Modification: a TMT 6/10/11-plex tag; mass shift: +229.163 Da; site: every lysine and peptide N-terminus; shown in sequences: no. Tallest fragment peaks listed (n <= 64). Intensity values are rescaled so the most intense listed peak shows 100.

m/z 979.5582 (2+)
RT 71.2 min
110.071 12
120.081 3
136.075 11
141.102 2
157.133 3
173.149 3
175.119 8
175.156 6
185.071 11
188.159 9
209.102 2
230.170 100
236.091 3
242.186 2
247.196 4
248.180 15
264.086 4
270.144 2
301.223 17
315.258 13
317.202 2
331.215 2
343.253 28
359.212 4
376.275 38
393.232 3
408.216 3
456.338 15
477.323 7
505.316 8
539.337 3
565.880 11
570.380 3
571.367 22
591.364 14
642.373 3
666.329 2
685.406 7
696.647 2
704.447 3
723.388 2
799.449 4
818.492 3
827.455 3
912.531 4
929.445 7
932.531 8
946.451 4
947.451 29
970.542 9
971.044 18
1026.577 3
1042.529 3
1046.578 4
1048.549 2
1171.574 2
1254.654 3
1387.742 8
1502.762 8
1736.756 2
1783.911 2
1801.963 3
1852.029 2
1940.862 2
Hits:
1. LLN[+0.9840]NNINNNINTK: almost certain
PTMs: deamidation on N3; Bonds covered: 12 of 12; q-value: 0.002; Protein: GYF domain-containing protein (PF3D7_0604500, C6KSP3); Position in protein: 2680-2692; Organism: Plasmodium falciparum; Observed mass: 1957.102 Da
Marked peaks: 376.275 y1 | 477.323 y2 | 591.364 y3 | 704.447 y4 | 818.492 y5 | 932.531 y6 | 1046.578 y7 | 1387.742 y10 | 1502.762 y11 | 343.253 b1 | 456.338 b2 | 571.367 b3 | 685.406 b4 | 799.449 b5 | 912.531 b6 | 1026.577 b7 | 1254.654 b9 | 315.258 a1 | 970.542 prec-H2O^2 | 971.044 prec-NH3^2 | 230.170 cleaved tag

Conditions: Species: Plasmodium falciparum. Sample details: material: schizont-infected erythrocytes; genotype: PfAIP-2xFKBP-GFP with mCherry-FRB-BirA* ligase; extract: streptavidin enrichment of biotinylated proteins; method: TMT labelling, nanoLC-MS/MS Q Exactive Plus, positive DDA; mixed samples: rapalog-treated and untreated. Proteins were digested with trypsin.